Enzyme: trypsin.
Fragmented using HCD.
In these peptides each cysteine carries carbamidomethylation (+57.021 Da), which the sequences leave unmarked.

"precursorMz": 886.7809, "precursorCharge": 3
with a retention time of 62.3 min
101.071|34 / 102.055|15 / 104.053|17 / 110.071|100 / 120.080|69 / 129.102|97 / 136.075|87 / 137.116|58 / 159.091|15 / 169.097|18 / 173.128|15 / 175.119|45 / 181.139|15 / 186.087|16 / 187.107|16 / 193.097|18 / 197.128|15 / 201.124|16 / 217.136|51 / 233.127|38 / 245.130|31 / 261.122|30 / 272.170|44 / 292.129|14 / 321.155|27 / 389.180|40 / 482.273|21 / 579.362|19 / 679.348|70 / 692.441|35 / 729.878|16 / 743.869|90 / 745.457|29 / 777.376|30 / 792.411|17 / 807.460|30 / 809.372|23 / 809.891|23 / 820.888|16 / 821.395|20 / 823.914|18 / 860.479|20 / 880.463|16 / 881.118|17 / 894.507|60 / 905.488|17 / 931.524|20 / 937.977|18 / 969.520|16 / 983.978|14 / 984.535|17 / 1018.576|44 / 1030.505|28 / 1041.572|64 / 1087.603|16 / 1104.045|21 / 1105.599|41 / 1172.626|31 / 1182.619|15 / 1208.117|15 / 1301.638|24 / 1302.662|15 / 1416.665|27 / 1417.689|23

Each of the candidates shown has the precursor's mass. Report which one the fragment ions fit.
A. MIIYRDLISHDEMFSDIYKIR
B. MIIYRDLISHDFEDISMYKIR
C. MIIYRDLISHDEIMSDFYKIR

A fits best.

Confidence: firm, 99%
Annotation: 102.06 = immonium E | 104.05 = immonium M | 110.07 = immonium H | 120.08 = immonium F | 136.08 = immonium Y | 173.13 = internal-IS-CO | 175.12 = y1 | 201.12 = internal-IS | 217.14 = a2 | 245.13 = b2 | 579.36 = y4 | 679.35 = b11++ | 692.44 = y5 | 743.87 = b12++ | 777.38 = y12++ | 792.41 = b6 | 807.46 = y6 | 820.89 = y13++ | 821.40 = y13++ M+1 | 881.12 = prec-NH3+++ | 894.51 = y7 | 905.49 = b7 | 1018.58 = b8 | 1041.57 = y8 | 1087.60 = b9-H2O | 1105.60 = b9 | 1172.63 = y9 | 1301.64 = y10 | 1416.67 = y11